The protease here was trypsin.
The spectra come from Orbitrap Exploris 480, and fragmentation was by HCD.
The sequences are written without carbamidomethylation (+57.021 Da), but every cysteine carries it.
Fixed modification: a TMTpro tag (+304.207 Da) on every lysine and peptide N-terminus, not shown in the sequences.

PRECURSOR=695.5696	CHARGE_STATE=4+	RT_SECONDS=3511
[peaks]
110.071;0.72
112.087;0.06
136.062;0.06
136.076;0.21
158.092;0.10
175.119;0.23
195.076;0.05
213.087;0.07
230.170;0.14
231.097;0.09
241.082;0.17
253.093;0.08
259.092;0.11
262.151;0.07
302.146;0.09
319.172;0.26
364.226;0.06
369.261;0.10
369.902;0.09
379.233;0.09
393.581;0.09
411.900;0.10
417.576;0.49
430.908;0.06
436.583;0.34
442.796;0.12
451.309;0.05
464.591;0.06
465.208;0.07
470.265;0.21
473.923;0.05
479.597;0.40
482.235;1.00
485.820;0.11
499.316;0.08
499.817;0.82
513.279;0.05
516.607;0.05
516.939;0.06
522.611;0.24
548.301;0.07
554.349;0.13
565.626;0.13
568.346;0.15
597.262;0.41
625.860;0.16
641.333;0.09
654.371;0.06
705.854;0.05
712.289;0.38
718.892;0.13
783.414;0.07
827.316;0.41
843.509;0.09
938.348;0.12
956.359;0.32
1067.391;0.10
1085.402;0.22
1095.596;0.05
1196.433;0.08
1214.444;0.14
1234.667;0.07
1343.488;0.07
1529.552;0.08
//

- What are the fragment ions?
  * 110.071 = imm(H)
* 112.087 = imm(R-NH3)
* 136.076 = imm(Y)
* 158.092 = y1-NH3
* 175.119 = y1
* 231.097 = int. EE-CO
* 241.082 = int. EE-H2O
* 253.093 = int. HD
* 259.092 = int. EE
* 262.151 = y2
* 302.146 = y3-NH3
* 319.172 = y3
* 369.261 = b1^2
* 379.233 = b4^3
* 417.576 = b5^3
* 436.583 = b6^3
* 442.796 = b2^2
* 465.208 = y4-NH3
* 479.597 = b7^3
* 482.235 = y4
* 499.817 = b3^2
* 522.611 = b8^3
* 565.626 = b9^3
* 568.346 = b4^2
* 597.262 = y5
* 625.860 = b5^2
* 654.371 = b6^2
* 712.289 = y6
* 718.892 = b7^2
* 783.414 = b8^2
* 827.316 = y7
* 938.348 = y8-H2O
* 956.359 = y8
* 1067.391 = y9-H2O
* 1085.402 = y9
* 1196.433 = y10-H2O
* 1214.444 = y10
* 1343.488 = y11
* 1529.552 = y13

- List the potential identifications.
  KFNHDGEEEEEDDDYGSR
Match confidence: 99%

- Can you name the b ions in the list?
  b1, b2, b3, b4, b5, b6, b7, b8 and b9.

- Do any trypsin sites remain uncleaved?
  Missed cleavage count: 1; located after K1.